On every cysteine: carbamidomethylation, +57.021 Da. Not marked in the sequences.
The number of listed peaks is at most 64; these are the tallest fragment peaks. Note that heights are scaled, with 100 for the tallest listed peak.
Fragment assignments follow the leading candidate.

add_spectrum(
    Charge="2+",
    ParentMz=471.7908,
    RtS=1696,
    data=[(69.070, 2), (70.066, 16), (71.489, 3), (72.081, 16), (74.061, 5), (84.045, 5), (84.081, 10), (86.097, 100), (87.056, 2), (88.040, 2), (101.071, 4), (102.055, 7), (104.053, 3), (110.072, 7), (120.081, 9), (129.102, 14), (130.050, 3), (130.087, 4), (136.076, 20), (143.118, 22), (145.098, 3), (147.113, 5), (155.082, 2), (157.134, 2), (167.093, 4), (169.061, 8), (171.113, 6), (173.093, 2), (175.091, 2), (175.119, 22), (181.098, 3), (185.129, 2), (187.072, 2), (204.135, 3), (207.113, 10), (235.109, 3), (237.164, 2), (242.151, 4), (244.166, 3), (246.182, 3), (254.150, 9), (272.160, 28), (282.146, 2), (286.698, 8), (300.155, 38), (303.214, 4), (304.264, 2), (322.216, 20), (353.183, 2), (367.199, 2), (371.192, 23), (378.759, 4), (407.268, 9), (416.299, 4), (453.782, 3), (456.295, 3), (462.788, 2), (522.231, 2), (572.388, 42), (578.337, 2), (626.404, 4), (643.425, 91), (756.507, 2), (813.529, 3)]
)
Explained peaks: 175.12: y1, 303.21: y2, 416.30: y3, 237.16: y4^2, 572.39: y5, 286.70: y5^2, 643.43: y6, 322.22: y6^2, 756.51: y7, 378.76: y7^2, 813.53: y8, 407.27: y8^2, 130.05: b1, 187.07: b2, 300.16: b3, 371.19: b4, 456.30: y4-NH3, 626.40: y6-NH3, 169.06: b2-H2O, 282.15: b3-H2O, 353.18: b4-H2O, 102.06: a1, 272.16: a3, 462.79: parent-H2O^2, 143.12: int GI-CO, 157.13: int IA-CO, 171.11: int GI, 185.13: int IA, 242.15: int GIA, 72.08: immonium V, 84.08: immonium K-NH3, 86.10: immonium L/I
Candidate sequences:
  (+42.01)-SGIAVGLKR (almost certain)
PTMs: acetylation on the N-terminus
Calculated monoisotopic mass: 941.5658 Da
Precursor error: +1.3 ppm
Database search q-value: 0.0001
Protein match: 60S ribosomal protein L36 (TGGT1_238250, A0A125YHS1)
Protein positions: 2-10
Species: Toxoplasma gondii
Measured neutral mass: 941.567 Da
Residues the ladder does not order: none

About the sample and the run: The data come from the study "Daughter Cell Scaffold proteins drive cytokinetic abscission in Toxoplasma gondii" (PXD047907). In terms of species, the sample is from Toxoplasma gondii GT1. Digestion was done with trypsin. Mass spectrometer: Q Exactive.